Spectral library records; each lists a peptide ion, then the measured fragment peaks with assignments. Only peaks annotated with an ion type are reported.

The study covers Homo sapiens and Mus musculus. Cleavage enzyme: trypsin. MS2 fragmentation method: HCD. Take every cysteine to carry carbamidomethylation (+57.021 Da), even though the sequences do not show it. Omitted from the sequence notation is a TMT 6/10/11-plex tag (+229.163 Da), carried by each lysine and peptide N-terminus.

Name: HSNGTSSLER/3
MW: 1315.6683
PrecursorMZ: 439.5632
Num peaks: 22
110.0704 29 immonium H
175.1179 70 y1
184.1172 28 b1++
218.6278 12 b2-H2O++
227.6335 16 b2++
230.1691 86 whole tag
275.6492 25 b3-H2O++
284.6541 31 b3++
287.1346 17 y2-NH3
304.1604 44 y2
313.1648 40 b4++
339.2321 25 a1
354.6843 11 b5-H2O++
367.2274 92 b1
417.2442 35 y3
454.2589 32 b2
504.2763 60 y4
568.3018 15 b3
591.3072 100 y5
625.3237 12 b4
692.3528 14 y6
749.3749 24 y7
How sure: firm

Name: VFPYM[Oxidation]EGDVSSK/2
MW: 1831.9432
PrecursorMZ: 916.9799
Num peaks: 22
230.1692 100 whole tag
233.1278 6 int PY-CO
261.1227 5 int PY
301.2426 48 a1
329.2376 79 b1
376.2738 18 y1
448.3113 19 a2
463.3062 19 y2
476.3056 46 b2
550.3379 25 y3
649.4059 30 y4
708.4246 22 a4
736.4185 8 b4
764.4291 4 y5
821.4512 14 y6
884.9748 33 p-CH4SO++
932.4908 4 y7-H2O
950.4916 10 y7
1033.5305 15 y8-CH4SO
1120.5481 8 b8-CH4SO
1293.6482 29 y10-CH4SO
1440.7139 11 y11-CH4SO
How sure: firm

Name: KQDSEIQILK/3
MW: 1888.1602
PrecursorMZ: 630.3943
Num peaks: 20
230.1696 100 whole tag
242.1496 8 int IQ
376.2754 86 y1
415.7603 79 b3++
459.2767 15 b4++
489.3597 72 y2
523.7977 88 b5++
580.3411 33 b6++
587.4276 8 b1
602.4436 39 y3
624.7202 9 p-NH3+++
625.0518 19 p-NH3+++ M+1
644.3688 56 b7++
644.8704 67 b7++ M+1
700.9117 8 b8++
713.4783 11 y4-NH3
730.4984 27 y4
830.5104 10 b3
1018.5902 8 a5
1046.5879 14 b5
How sure: firm